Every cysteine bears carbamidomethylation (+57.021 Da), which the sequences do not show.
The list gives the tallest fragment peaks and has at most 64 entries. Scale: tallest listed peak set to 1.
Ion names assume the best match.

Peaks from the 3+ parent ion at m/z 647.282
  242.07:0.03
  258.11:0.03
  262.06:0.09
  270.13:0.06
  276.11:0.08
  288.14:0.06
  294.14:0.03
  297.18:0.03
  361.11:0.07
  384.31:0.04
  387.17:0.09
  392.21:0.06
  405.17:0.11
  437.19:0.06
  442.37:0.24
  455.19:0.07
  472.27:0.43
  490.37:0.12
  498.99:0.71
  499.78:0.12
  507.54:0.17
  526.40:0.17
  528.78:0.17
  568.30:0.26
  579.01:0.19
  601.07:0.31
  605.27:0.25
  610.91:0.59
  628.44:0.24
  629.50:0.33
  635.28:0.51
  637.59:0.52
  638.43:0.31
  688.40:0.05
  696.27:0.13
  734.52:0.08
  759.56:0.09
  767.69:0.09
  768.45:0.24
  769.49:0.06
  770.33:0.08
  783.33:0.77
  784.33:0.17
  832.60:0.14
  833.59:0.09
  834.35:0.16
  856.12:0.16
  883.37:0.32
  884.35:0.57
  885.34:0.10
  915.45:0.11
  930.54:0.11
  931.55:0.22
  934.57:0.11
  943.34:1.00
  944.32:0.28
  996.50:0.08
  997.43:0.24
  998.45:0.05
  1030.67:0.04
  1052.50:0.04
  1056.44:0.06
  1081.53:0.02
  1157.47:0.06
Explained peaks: 276.11 (y2+), 405.17 (y3+), 568.30 (y4+), 696.27 (y5+), 783.33 (y6+), 392.21 (y6++), 943.34 (y7+), 472.27 (y7++), 1056.44 (y8+), 528.78 (y8++), 455.19 (b5+), 770.33 (b8+), 884.35 (b9+), 997.43 (b10+), 498.99 (b10++), 1157.47 (b11+), 768.45 (b14++), 258.11 (y2-H2O+), 387.17 (y3-H2O+), 734.52 (y12-H2O++), 437.19 (b5-H2O+), 490.37 (b10-H2O++), 784.33 (y6+ isotope), 885.34 (b9+ isotope), 944.32 (y7+ isotope), 998.45 (b10+ isotope)
Candidate sequences:
1. NPGSVAEN[Deamidated]NLCSQYEEK (leaning, 70%)
2. NPGSVAENN[Deamidated]LCSQYEEK (doubtful, 30%)
Localization is not certain.
Source protein: Interferon-induced GTP-binding protein Mx1 (MX1, P20591)
Residues: 32-48
Species: Homo sapiens

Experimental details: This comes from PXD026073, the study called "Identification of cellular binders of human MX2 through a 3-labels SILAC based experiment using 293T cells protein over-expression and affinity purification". The sample was taken from Homo sapiens. Sample conditions: strain: 293T; material: cell lysate; extract: streptavidin affinity purification. Protease for the digest: trypsin. Instrument of acquisition: LTQ Orbitrap Velos. Low-resolution MS/MS; allow 0.5 m/z on fragment masses.